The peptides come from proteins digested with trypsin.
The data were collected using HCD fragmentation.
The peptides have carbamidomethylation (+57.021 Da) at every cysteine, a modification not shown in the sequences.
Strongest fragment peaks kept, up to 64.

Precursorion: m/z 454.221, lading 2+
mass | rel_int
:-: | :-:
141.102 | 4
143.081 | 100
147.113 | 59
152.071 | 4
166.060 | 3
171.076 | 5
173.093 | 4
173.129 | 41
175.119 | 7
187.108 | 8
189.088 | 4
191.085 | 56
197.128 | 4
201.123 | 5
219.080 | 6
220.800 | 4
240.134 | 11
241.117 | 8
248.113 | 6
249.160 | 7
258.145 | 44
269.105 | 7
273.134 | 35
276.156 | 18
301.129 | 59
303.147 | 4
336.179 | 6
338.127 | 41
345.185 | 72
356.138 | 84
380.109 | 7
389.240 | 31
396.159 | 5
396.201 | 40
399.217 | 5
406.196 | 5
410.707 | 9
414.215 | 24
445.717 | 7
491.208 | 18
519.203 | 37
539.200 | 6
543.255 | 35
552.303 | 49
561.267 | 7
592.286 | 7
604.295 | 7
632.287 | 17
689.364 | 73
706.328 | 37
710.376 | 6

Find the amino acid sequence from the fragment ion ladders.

At charge 2+, a precursor m/z of 454.221 gives a neutral mass of 906.427 Da.

y ladder from the C-terminus, baseline water + proton = 19.018:
y1 147.113: +128.095 = K
y2 276.156: +129.043 = E
y3 389.240: +113.084 = L/I
y4 552.303: +163.063 = Y
y5 689.364: +137.061 = H
The whole peptide (MH+) lies 218.07 above the last y ion, matching a gap consistent with A + M(+15.99), or M + S

Reading the b ions from the N-terminus, with a proton (1.007) as the start:
b2 219.080: +218.073 = a gap consistent with A + M(+15.99), or M + S
b3 356.138: +137.058 = H
b4 519.203: +163.065 = Y
b5 632.287: +113.084 = L/I
Delta (MH+ - H2O - last b): 257.14 = a gap consistent with E + K, or R + T

What the steps support is [gap 218.073]HYLEK; they leave the rest open. Leu and Ile weigh the same, so both are written L.

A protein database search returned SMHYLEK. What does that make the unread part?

SM weighs 218.073, for the gap of 218.073.
Its calculated mass is 906.427 Da, and the precursor gives 906.427.

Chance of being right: 99%
Peak labels:
147.11  y1
191.09  a2
219.08  b2
258.15  y2-H2O
269.11  internal-MH
273.13  internal-HY-CO
276.16  y2
301.13  internal-HY
336.18  y5-H2O²⁺
338.13  b3-H2O
345.19  y5²⁺
356.14  b3
389.24  y3
406.20  internal-YLE
410.71  y6²⁺
414.22  internal-HYL
491.21  a4
519.20  b4
543.26  internal-HYLE
552.30  y4
604.30  a5
632.29  b5
689.36  y5